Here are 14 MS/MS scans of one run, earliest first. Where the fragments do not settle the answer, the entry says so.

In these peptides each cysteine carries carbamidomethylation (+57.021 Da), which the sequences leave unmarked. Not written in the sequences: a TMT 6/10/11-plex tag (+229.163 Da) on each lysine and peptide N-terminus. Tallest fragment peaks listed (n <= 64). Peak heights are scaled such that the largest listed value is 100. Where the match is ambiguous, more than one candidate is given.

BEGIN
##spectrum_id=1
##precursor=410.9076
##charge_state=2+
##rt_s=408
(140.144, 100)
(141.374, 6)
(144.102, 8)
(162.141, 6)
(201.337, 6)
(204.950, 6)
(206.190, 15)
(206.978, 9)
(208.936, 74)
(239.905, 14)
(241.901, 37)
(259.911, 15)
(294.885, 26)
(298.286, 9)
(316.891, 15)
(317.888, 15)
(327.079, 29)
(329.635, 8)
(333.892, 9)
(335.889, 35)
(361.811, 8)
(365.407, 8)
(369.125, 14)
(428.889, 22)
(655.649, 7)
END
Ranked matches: none found

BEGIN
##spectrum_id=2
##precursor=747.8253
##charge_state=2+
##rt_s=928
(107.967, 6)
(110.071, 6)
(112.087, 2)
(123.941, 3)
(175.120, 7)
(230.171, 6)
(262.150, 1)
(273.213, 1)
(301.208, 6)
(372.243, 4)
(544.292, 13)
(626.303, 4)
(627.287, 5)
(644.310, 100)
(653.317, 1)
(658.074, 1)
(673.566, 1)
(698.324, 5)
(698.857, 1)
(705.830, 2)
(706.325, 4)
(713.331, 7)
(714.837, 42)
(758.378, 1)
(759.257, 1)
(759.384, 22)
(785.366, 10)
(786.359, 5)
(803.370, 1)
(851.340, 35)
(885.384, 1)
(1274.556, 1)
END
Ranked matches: no peptide assigned

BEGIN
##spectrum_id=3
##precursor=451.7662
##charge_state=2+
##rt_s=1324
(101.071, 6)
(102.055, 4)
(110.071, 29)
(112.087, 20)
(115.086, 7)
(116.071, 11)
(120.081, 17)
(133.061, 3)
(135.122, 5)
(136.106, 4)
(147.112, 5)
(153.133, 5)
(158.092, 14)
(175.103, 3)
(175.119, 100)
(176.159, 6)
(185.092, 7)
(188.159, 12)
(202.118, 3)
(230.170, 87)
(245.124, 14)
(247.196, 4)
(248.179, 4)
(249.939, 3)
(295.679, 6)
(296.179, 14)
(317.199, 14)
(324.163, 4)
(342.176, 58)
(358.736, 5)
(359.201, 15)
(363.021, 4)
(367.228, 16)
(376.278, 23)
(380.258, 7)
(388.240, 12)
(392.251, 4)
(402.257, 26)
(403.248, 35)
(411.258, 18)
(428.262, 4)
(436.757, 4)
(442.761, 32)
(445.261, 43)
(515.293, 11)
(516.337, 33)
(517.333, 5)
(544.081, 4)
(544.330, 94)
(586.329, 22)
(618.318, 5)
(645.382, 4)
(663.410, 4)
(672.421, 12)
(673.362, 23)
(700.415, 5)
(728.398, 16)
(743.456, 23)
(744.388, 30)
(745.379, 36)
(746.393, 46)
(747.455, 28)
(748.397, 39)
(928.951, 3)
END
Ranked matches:
1. SAGVPSR [45%]
2. another sequence or form [55%]
Annotated peaks:
112.087 imm(R-NH3)
158.092 y1-NH3
175.119 y1
230.170 whole tag
245.124 y2-NH3
317.199 b1
342.176 y3-NH3
359.201 y3
388.240 b2
442.761 parent-H2O 2+
445.261 b3
515.293 y5
516.337 a4
544.330 b4
586.329 y6

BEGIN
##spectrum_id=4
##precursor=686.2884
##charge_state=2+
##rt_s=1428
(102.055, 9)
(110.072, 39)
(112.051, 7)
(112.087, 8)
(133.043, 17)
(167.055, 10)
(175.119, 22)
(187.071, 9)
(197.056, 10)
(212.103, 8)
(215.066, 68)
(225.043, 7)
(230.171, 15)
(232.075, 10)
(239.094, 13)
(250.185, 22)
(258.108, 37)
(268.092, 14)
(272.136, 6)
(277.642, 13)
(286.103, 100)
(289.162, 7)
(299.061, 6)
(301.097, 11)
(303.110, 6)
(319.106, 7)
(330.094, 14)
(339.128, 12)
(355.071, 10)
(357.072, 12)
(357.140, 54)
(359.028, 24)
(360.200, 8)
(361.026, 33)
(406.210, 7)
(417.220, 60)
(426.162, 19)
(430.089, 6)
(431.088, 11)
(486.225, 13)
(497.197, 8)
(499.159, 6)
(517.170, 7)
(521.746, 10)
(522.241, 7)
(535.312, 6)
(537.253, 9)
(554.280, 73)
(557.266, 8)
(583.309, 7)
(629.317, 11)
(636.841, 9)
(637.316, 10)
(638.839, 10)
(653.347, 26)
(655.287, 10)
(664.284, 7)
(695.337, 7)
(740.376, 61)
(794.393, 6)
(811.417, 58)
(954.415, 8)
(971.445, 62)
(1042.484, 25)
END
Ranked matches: not identified

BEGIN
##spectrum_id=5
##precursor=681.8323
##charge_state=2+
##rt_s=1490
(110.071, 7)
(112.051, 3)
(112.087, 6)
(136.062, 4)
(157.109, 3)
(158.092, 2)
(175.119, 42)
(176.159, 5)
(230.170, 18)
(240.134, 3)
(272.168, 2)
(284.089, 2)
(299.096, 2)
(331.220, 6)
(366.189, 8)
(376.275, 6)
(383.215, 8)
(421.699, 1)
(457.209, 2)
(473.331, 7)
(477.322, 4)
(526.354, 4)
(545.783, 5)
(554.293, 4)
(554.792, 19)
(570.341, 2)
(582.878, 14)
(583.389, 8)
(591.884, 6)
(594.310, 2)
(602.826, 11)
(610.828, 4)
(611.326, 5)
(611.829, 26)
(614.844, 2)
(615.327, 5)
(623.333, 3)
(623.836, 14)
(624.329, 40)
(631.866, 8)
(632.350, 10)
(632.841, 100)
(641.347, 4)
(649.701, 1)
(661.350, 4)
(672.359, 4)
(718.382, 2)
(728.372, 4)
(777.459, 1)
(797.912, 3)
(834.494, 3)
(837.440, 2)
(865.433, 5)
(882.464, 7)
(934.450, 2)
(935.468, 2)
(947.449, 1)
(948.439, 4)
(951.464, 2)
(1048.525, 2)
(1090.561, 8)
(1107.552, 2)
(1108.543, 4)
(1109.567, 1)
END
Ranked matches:
1. TFYSHS[Phospho]RR [80%]
2. another sequence or form [20%]
Annotated peaks:
110.071 imm(H)
112.087 imm(R-NH3)
157.109 y1-H2O
158.092 y1-NH3
175.119 y1
230.170 whole tag
331.220 b1
545.783 b7-H3PO4 2+
623.333 b3-H2O
624.329 y5-H3PO4
632.841 parent-H3PO4 2+
641.347 b3
728.372 b4
837.440 a5
865.433 b5
934.450 b6-H3PO4
1090.561 b7-H3PO4

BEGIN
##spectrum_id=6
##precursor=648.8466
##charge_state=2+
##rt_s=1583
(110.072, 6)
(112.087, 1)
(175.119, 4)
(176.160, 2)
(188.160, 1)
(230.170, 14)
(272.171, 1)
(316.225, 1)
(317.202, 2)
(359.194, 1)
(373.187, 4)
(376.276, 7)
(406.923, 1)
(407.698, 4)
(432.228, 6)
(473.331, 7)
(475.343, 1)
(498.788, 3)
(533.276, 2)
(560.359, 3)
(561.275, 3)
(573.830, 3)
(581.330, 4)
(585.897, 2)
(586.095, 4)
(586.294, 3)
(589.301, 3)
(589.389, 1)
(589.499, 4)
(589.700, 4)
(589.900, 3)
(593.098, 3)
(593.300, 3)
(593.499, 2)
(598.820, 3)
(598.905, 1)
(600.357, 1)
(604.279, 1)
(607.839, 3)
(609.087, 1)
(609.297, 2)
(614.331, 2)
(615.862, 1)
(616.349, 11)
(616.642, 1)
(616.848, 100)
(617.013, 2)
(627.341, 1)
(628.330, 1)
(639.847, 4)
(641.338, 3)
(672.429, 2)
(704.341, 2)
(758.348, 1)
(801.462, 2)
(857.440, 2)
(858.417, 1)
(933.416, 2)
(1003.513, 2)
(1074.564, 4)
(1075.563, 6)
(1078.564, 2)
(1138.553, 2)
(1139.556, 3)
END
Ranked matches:
1. SDEM[Oxidation]NVK [80%]
2. another sequence or form [20%]
Annotated peaks:
230.170 whole tag
317.202 b1
376.276 y1
432.228 b2
475.343 y2
533.276 a3
561.275 b3
589.389 y3
616.848 parent-CH4SO 2+
639.847 parent-H2O 2+
672.429 y4-CH4SO
758.348 b5-CH4SO
801.462 y5-CH4SO

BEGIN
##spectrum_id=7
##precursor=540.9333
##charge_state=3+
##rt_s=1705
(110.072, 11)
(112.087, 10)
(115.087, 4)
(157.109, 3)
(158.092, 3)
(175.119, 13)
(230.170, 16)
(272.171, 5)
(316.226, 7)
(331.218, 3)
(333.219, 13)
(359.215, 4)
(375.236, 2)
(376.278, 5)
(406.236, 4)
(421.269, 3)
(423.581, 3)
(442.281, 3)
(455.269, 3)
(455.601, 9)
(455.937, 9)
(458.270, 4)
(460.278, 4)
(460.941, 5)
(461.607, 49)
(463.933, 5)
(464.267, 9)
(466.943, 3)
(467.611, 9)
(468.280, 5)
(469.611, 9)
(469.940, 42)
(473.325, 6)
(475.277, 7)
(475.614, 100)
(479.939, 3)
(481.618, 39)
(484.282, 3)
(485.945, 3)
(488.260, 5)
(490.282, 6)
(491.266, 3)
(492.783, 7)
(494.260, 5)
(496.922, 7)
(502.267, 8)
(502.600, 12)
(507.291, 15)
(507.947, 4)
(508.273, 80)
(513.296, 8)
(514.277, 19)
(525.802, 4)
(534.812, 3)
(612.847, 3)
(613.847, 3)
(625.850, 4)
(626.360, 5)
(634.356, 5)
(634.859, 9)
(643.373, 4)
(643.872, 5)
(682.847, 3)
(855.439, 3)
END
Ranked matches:
1. ENS[Phospho]LRRTLS[Phospho]R [55%]
2. ENS[Phospho]LRRT[Phospho]LSR [25%]
3. another sequence or form [20%]
Annotated peaks (best match):
112.087 imm(R-NH3)
157.109 y1-H2O
158.092 y1-NH3
175.119 y1
230.170 whole tag
331.218 a1
359.215 b1
406.236 b5-H3PO4 2+
442.281 y7-H3PO4 2+
458.270 y4-H3PO4
484.282 b6-H3PO4 2+
491.266 y7 2+
508.273 parent-H3PO4 3+
534.812 b7-H3PO4 2+

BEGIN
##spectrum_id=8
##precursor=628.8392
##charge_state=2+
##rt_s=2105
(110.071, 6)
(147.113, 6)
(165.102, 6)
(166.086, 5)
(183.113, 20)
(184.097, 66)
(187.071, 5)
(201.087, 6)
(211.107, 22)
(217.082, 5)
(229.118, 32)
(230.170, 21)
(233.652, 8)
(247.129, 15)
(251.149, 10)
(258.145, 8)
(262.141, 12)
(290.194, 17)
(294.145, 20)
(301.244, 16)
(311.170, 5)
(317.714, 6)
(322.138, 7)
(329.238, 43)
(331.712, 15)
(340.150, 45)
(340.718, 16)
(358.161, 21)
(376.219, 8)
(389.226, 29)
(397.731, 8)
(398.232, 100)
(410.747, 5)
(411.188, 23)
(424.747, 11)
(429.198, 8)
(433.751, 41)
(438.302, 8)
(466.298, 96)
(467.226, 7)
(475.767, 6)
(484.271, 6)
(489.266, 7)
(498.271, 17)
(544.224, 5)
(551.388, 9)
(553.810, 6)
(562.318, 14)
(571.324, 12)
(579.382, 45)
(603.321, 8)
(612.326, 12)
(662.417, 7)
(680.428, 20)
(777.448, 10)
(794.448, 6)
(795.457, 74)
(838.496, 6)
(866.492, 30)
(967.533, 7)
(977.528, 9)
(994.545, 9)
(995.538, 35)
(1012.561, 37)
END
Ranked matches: none found

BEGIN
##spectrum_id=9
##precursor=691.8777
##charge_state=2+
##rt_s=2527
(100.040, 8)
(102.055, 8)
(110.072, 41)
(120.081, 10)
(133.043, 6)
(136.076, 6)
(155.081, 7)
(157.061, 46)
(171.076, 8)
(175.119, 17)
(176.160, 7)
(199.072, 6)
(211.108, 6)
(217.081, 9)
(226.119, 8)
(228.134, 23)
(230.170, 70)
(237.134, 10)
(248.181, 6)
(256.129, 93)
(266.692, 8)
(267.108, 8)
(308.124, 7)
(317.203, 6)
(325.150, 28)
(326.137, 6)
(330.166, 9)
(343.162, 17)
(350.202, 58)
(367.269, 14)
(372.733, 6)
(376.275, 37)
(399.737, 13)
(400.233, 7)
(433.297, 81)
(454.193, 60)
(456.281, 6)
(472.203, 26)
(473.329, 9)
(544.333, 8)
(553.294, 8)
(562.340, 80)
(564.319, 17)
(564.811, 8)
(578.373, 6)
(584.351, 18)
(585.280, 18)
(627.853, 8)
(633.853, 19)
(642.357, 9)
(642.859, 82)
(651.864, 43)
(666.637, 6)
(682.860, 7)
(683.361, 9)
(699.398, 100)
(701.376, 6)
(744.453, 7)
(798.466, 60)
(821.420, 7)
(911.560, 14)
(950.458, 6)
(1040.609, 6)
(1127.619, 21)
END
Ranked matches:
1. SLMEMEGK [35%]
2. another sequence or form [65%]
Annotated peaks:
102.055 imm(E)
230.170 whole tag
317.203 b1
376.275 y1
433.297 y2
544.333 y3-H2O
562.340 y3
683.361 parent-NH3 2+
821.420 b5
950.458 b6

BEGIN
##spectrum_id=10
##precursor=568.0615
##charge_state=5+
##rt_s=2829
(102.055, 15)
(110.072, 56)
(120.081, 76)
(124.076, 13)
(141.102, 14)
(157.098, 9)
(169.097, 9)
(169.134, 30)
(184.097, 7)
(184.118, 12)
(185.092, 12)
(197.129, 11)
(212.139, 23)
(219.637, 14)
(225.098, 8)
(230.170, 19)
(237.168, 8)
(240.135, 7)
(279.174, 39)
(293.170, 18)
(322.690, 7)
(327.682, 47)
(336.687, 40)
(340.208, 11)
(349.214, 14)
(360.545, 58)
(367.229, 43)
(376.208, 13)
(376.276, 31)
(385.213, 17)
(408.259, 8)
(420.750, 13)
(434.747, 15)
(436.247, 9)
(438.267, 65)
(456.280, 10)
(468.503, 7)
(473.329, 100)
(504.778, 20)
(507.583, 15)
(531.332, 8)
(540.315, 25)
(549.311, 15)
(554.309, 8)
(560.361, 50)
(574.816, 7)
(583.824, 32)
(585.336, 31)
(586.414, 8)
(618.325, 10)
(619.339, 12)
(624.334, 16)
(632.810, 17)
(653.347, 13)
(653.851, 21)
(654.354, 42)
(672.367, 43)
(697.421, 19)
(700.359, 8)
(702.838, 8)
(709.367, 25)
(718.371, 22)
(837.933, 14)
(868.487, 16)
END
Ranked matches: no peptide assigned

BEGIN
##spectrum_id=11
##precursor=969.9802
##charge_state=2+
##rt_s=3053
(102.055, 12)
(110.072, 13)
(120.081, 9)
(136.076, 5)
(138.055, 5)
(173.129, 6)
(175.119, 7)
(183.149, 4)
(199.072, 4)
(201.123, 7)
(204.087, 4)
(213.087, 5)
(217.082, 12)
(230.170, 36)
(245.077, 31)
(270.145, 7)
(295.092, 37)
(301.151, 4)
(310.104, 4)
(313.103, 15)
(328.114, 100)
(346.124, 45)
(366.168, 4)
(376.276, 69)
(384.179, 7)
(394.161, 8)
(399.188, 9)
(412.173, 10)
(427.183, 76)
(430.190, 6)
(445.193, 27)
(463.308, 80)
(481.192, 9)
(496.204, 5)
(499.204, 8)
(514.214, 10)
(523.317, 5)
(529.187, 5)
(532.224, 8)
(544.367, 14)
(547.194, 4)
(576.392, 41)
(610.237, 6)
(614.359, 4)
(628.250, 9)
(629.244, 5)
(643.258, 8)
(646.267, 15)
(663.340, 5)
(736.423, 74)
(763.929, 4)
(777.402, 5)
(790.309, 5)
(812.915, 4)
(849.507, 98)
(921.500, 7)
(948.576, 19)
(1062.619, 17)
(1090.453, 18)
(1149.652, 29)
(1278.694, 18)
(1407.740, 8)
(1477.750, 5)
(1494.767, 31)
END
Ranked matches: unidentified

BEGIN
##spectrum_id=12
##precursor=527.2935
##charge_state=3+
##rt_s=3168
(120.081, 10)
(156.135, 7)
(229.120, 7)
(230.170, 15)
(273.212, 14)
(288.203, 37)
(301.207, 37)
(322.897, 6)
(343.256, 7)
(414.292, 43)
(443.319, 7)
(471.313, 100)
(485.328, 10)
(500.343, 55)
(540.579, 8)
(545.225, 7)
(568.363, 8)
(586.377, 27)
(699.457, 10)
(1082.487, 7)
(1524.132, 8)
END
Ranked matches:
1. IAATILTS[Phospho]PDLR [70%]
2. IAATILT[Phospho]SPDLR [20%]
From protein: Aspartate aminotransferase, mitochondrial (Got2, P05202)
Annotated peaks (best match):
230.170 whole tag
288.203 y2
343.256 b1
414.292 b2
485.328 b3
568.363 b4-H2O
586.377 b4
699.457 b5

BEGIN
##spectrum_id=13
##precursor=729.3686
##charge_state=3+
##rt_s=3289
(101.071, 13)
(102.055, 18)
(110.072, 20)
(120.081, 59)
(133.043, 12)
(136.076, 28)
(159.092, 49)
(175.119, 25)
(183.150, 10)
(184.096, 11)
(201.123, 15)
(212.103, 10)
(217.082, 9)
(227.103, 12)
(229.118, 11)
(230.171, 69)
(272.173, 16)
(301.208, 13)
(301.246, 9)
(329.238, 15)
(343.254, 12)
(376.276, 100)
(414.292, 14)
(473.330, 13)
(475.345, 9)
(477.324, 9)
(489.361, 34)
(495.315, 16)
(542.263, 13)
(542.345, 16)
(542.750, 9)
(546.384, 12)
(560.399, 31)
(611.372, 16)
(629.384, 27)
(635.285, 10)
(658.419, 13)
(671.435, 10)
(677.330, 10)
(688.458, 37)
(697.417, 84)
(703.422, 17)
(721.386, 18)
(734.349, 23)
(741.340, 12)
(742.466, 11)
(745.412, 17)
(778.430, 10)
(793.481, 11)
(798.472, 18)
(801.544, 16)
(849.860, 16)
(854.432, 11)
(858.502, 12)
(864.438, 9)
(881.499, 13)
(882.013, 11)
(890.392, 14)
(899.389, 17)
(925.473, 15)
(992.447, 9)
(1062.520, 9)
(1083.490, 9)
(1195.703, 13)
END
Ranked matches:
1. SSGSEGSS[Phospho]PNWLQALK [75%]
2. SSGSEGS[Phospho]SPNWLQALK [20%]
From protein: 182 kDa tankyrase-1-binding protein (Tnks1bp1, P58871)
Annotated peaks (best match):
101.071 imm(Q)
102.055 imm(E)
159.092 imm(W)
230.171 whole tag
376.276 y1
489.361 y2
560.399 y3
671.435 y4-NH3
677.330 b5
688.458 y4
734.349 b6
801.544 y5
854.432 y13-H2O 2+

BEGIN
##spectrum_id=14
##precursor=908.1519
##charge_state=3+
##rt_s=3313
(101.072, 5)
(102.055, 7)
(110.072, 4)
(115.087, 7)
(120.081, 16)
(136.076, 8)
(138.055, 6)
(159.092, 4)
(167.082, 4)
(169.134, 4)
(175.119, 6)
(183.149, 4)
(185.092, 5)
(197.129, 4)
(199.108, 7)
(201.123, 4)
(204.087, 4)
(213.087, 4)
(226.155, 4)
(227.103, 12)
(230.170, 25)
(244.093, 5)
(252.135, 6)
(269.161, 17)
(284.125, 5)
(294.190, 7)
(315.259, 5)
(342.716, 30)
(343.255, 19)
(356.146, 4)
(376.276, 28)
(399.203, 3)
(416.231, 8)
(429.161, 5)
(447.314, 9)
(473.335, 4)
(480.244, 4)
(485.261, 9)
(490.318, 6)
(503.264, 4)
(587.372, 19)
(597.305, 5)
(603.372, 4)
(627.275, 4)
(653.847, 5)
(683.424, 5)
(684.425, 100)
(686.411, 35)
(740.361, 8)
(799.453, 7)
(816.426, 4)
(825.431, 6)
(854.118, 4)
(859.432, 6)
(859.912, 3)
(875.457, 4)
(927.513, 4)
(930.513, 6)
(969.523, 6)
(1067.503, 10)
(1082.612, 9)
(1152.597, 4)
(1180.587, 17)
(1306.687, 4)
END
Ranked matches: no reliable match

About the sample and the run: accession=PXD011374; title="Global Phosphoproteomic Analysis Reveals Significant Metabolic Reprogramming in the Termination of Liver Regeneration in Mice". The sample was obtained from Mus musculus. Conditions of this sample: material: liver; extract: phosphopeptides (IMAC enrichment). The enzyme used for digestion was trypsin. Spectra were acquired by HCD fragmentation; the instrument was Q Exactive Plus.